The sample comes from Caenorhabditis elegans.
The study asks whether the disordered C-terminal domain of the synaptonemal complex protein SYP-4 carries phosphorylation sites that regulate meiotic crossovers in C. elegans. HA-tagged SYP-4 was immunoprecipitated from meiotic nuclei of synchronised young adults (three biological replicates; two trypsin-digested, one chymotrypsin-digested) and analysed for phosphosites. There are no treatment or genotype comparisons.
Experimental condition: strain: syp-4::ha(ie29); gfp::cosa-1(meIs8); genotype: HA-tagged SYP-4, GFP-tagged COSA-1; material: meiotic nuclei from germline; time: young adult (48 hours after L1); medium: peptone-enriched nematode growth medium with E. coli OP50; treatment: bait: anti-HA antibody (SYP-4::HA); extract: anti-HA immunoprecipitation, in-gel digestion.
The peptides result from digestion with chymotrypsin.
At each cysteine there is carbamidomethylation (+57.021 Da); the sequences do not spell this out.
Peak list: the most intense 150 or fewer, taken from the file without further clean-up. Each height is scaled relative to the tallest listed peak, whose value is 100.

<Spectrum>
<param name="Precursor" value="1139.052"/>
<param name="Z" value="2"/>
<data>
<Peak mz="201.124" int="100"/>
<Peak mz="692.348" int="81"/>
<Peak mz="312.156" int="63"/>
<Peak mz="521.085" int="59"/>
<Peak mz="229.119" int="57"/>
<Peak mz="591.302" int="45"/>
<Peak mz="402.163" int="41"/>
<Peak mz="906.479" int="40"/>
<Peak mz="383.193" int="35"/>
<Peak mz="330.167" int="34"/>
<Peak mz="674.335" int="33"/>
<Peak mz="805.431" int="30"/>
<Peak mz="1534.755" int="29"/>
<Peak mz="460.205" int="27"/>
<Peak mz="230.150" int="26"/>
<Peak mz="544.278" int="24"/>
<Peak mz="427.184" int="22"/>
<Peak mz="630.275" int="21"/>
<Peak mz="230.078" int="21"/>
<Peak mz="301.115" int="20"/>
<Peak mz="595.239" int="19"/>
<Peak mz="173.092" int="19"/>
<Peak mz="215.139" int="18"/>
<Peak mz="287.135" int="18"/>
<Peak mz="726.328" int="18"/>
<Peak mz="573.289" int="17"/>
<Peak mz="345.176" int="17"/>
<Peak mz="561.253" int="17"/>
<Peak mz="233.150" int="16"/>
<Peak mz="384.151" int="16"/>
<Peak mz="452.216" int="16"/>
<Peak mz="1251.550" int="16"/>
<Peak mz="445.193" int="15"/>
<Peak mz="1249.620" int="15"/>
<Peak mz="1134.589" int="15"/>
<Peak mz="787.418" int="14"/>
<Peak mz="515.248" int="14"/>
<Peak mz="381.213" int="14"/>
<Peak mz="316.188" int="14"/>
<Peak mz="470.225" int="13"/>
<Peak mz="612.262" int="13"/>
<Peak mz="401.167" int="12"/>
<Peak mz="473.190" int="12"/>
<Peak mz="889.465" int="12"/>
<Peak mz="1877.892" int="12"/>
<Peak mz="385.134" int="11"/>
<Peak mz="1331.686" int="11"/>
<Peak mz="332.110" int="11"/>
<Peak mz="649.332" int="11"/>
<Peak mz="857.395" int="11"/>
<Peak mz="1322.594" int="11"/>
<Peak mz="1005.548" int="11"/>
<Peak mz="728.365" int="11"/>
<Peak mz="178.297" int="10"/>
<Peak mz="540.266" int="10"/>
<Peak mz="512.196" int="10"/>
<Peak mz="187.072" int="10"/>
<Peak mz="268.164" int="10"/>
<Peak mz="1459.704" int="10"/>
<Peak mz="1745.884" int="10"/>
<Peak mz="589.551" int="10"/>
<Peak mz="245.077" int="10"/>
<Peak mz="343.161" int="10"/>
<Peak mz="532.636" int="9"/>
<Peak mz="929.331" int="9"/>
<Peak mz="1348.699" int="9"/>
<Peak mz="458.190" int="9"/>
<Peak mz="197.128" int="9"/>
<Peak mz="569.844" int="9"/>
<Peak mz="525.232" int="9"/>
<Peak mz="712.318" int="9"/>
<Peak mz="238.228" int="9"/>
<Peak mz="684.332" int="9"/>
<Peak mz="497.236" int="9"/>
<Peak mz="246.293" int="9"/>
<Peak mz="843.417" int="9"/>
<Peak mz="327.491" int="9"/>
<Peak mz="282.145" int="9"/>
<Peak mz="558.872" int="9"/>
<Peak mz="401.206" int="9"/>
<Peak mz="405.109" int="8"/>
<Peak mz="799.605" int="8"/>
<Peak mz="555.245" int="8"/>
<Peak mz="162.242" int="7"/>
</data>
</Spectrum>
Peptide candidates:
1) DITANDLGEVDEVTITKDDTL, 0.99
Formula: C95H157N23O41
Backbone bonds with an ion: 15 of 20
Precursor neutral mass: 2276.089 Da
Peptide ends: one end was not made by the enzyme
Order not shown by the fragments: D1-I2, G8-E9, K17-D19, T20-L21
Ion assignments: 201.12 [a2], 692.35 [y6], 312.16 [b3-H2O], 229.12 [b2], 591.30 [y5], 402.16 [internal TAND], 906.48 [y8], 383.19 [b4-H2O], 330.17 [b3], 674.34 [y6-H2O], 805.43 [y7], 1534.76 [y14], 460.21 [internal TKDD], 230.15 [internal TK], 630.28 [b6], 230.08 [internal ND], 301.12 [internal AND], 173.09 [internal TA], 215.14 [y2-H2O], 287.14 [internal TAN], 726.33 [b7-NH3], 573.29 [y5-H2O], 345.18 [internal TKD], 233.15 [y2], 445.19 [y4-H2O], 1249.62 [y11], 1134.59 [y10], 787.42 [y7-H2O], 515.25 [b5], 316.19 [internal TIT], 612.26 [b6-H2O], 401.17 [internal GEVD], 473.19 [internal EVDE], 332.11 [internal DDT], 1005.55 [y9], 187.07 [internal GE], 245.08 [internal DE], 343.16 [internal NDL], 1348.70 [y12], 497.24 [b5-H2O], 401.21 [b4]